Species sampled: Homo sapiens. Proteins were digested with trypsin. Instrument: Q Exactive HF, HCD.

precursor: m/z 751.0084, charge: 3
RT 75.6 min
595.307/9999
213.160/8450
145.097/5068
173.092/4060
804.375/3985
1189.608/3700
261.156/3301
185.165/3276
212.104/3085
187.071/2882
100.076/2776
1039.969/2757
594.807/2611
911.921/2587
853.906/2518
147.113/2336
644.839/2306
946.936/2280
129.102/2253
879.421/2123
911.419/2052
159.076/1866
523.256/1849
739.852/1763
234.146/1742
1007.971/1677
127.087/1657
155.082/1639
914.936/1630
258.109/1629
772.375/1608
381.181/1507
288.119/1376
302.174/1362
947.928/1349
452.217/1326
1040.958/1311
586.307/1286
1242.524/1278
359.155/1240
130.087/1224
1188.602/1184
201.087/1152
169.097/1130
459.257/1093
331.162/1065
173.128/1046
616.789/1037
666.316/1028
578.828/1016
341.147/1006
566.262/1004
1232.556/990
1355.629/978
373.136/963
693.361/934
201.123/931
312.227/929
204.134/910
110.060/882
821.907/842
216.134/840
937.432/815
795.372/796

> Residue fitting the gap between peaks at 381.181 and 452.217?
The difference is 71.036, which corresponds to alanine (A), residue mass 71.037.

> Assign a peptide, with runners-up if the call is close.
ATGEADVEFVTH[+57.0215]EDAVAAM[+15.9949]SK
Chance of being right: 0.90

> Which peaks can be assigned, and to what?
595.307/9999 none
213.160/8450 none
145.097/5068 a2
173.092/4060 b2
804.375/3985 y14^2
1189.608/3700 none
261.156/3301 none
185.165/3276 none
212.104/3085 b3-18
187.071/2882 none
100.076/2776 none
1039.969/2757 y19^2
594.807/2611 none
911.921/2587 y16^2+i
853.906/2518 y15^2
147.113/2336 y1
644.839/2306 none
946.936/2280 y17^2
129.102/2253 y1-18
879.421/2123 y16-64^2
911.419/2052 y16^2
159.076/1866 none
523.256/1849 y5
739.852/1763 y13^2
234.146/1742 y2
1007.971/1677 y19-64^2
127.087/1657 none
155.082/1639 b2-18
914.936/1630 y17-64^2
258.109/1629 internal-GEA
772.375/1608 y14-64^2
381.181/1507 y3
288.119/1376 internal-TGE
302.174/1362 none
947.928/1349 none
452.217/1326 y4
1040.958/1311 none
586.307/1286 none
1242.524/1278 none
359.155/1240 b4
130.087/1224 y1-17
1188.602/1184 none
201.087/1152 none
169.097/1130 none
459.257/1093 y5-64
331.162/1065 a4
173.128/1046 none
616.789/1037 y11^2
666.316/1028 y12^2
578.828/1016 none
341.147/1006 b4-18
566.262/1004 y10^2
1232.556/990 y11
1355.629/978 none
373.136/963 internal-GEAD
693.361/934 y7
201.123/931 none
312.227/929 none
204.134/910 none
110.060/882 none
821.907/842 y15-64^2
216.134/840 y2-18
937.432/815 y9
795.372/796 y14-18^2

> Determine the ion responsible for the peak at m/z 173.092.
That's b2 at m/z 173.092, in other words the first 2 residues (AT), charge 1+.

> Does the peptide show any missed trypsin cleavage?
Missed sites: 0.